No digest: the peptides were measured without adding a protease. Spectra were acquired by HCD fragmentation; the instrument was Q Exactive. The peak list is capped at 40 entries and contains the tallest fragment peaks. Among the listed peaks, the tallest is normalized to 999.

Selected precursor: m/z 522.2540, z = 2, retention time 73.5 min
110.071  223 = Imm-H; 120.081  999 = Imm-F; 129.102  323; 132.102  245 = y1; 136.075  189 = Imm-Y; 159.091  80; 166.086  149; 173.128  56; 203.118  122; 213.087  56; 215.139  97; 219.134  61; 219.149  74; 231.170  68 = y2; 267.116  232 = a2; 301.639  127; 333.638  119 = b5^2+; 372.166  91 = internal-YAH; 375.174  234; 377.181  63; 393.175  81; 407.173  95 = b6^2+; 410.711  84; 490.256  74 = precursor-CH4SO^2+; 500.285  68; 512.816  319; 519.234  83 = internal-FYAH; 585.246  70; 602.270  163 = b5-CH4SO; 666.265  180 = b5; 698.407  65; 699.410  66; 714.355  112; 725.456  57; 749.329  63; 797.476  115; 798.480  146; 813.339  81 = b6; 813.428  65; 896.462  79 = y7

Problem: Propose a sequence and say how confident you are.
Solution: M(ox)FYAHFVL, confident, 99%

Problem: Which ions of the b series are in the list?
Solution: b5 and b6.

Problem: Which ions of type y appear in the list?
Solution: y1, y2 and y7.